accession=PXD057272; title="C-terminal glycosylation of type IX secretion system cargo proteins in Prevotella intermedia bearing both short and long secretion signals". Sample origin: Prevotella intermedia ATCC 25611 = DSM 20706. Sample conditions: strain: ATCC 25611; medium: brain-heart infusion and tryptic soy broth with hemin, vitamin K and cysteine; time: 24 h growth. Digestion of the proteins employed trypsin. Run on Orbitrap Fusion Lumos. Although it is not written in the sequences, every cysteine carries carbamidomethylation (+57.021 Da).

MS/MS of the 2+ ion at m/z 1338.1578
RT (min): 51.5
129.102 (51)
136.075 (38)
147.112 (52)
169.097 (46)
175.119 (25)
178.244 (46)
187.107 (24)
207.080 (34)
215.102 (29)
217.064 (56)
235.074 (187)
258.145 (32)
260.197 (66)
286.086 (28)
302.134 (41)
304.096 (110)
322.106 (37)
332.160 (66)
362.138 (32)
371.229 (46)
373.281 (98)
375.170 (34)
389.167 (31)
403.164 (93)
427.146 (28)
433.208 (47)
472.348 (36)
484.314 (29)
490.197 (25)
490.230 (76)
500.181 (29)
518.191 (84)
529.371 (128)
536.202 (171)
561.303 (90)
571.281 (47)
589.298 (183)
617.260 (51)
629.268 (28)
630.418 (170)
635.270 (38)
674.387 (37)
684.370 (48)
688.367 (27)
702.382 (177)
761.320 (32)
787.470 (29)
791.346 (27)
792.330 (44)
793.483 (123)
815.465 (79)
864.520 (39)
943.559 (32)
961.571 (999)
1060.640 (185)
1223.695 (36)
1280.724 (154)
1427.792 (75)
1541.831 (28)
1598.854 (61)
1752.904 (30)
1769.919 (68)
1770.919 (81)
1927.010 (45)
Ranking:
* M[Oxidation]SSVDVNGVGN[Deamidated]GNFGYVPAYTGVLLK, probability 60%
* M[Oxidation]SSVDVN[Deamidated]GVGNGNFGYVPAYTGVLLK, probability 25%
Too few site-determining ions to place the modification firmly.
Interpreted peaks, assuming the first:
| m/z | ion |
|---|---|
| 129.102 | y1-H2O |
| 136.075 | Imm-Y |
| 147.112 | y1 |
| 169.097 | internal PA |
| 187.107 | internal SV |
| 207.080 | a2 |
| 215.102 | internal VD |
| 217.064 | b2-H2O |
| 235.074 | b2 |
| 258.145 | internal TGV |
| 260.197 | y2 |
| 302.134 | internal SVD |
| 304.096 | b3-H2O |
| 322.106 | b3 |
| 332.160 | internal PAY |
| 371.229 | internal TGVL |
| 373.281 | y3 |
| 389.167 | internal SSVD |
| 403.164 | b4-H2O |
| 433.208 | internal PAYT |
| 472.348 | y4 |
| 490.230 | internal PAYTG |
| 518.191 | b5-H2O |
| 529.371 | y5 |
| 536.202 | b5 |
| 589.298 | internal PAYTGV |
| 617.260 | b6-H2O |
| 630.418 | y6 |
| 635.270 | b6 |
| 793.483 | y7 |
| 864.520 | y8 |
| 943.559 | y9-H2O |
| 961.571 | y9 |
| 1060.640 | y10 |
| 1223.695 | y11 |
| 1280.724 | y12 |
| 1427.792 | y13 |
| 1541.831 | y14 |
| 1598.854 | y15 |
| 1752.904 | y17-H2O |
| 1770.919 | y17 |
| 1927.010 | y19 |